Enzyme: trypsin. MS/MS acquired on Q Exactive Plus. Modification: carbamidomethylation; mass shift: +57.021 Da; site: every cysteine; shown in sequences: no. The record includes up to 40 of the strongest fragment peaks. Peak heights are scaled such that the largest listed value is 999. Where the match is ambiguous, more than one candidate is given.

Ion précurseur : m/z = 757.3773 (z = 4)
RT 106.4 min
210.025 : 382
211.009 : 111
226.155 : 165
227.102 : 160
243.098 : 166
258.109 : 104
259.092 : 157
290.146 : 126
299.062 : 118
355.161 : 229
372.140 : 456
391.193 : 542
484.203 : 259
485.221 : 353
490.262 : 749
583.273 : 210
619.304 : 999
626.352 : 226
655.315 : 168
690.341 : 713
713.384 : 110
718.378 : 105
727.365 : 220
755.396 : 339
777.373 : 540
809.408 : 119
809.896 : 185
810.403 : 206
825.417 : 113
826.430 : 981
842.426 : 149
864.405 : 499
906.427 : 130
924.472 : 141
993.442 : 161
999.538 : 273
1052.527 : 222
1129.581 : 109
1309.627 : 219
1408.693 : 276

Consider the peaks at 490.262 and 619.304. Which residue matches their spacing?
That is a gap of 129.042, so it matches glutamate (E) (residue mass 129.043).

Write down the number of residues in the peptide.
27 amino acid residues.

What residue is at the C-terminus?
R = arginine.

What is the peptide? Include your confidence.
[Acetyl]-AEEIKNVPEQEVPKVATEESSAEVTDR (99%)

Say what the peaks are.
internal-PK (226.155) | internal-PE (227.102) | b2 (243.098) | internal-EQ (258.109) | internal-EE (259.092) | y2 (290.146) | internal-PEQ (355.161) | b3 (372.140) | y3 (391.193) | internal-PEQE (484.203) | b4 (485.221) | y4 (490.262) | internal-PEQEV (583.273) | y5 (619.304) | internal-PKVATE (626.352) | b11^2 (655.315) | y6 (690.341) | b6 (727.365) | y7 (777.373) | b7-NH3 (809.408) | y15^2 (809.896) | y15^2+i (810.403) | b7 (826.430) | y8 (864.405) | y9 (993.442) | b9 (1052.527) | b11 (1309.627) | b12 (1408.693)

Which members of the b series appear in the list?
b2, b3, b4, b6, b7, b9, b11 and b12.

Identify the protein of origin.
Dehydrin ERD14 (ERD14, P42763), residues 2 to 28.